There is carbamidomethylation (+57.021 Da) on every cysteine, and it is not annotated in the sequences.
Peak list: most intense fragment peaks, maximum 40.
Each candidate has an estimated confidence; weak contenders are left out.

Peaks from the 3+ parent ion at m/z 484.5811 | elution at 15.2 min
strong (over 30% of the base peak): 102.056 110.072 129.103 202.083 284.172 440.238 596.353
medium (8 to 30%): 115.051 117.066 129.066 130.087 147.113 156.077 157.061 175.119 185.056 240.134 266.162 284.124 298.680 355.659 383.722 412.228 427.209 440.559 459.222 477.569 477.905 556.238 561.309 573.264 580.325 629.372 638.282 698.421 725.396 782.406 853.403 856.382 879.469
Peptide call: SNEKNPGELAQHK (firm)
Modifications: none | Theoretical neutral mass: 1450.7165 Da | Precursor mass error: +3.5 ppm | Share of listed intensity explained: 68% | Protein: Supervillin (SVIL, O95425) | Observed mass: 1450.721 Da | Residues the ladder does not order: S1-N2, P6-G7, L9-A10
What each peak is: 129.10 -> y1-H2O | 110.07 -> immonium H | 596.35 -> y5 | 440.24 -> y8++ | 202.08 -> b2 | 102.06 -> immonium E | 284.17 -> y2 | 573.26 -> b5 | 298.68 -> y5++ | 725.40 -> y6 | 879.47 -> y8 | 147.11 -> y1 | 856.38 -> b8 | 561.31 -> y10++ | 459.22 -> b4 | 556.24 -> b5-NH3 | 266.16 -> y2-H2O | 185.06 -> b2-NH3 | 130.09 -> y1-NH3 | 355.66 -> b7-NH3++ | 284.12 -> internal PGE | 412.23 -> y3

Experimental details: organism=Homo sapiens. Protein cleavage by trypsin. Fragment ions were generated by HCD.